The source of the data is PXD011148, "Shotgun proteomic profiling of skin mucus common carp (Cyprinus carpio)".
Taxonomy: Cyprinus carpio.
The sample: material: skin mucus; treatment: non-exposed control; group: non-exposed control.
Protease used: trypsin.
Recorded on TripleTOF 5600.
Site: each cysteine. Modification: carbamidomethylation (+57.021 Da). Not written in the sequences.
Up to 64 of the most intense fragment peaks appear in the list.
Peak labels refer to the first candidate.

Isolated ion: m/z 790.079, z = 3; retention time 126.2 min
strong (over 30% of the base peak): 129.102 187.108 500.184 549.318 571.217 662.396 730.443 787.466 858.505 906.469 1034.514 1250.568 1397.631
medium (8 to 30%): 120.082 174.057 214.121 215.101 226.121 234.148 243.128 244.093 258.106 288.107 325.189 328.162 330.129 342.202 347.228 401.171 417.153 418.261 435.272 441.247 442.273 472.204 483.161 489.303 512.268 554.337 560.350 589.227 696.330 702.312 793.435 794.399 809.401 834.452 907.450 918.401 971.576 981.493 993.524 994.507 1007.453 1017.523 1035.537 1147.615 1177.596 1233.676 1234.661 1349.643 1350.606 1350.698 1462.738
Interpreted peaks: 234.148: y2, 347.228: y3, 418.261: y4, 489.303: y5, 560.350: y6, 730.443: y8, 787.466: y9, 858.505: y10, 971.576: y11, 1233.676: y13, 174.057: b1, 589.227: b5, 702.312: b6, 1007.453: b9, 1250.568: b11, 1397.631: b12, 129.102: y1-H2O, 500.184: b4-H2O, 571.217: b5-H2O, 918.401: b8-H2O, 244.093: int NE, 120.082: immonium F
Candidate: [+42.0106]-MNETAISFAKDFLAGGIAAAISK 99%
Modifications: acetylation on the N-terminus
Formula: C106H170N26O33S
Share of listed intensity explained: 46%
Bond coverage: 15 of 22
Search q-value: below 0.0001
Precursor neutral mass: 2367.215 Da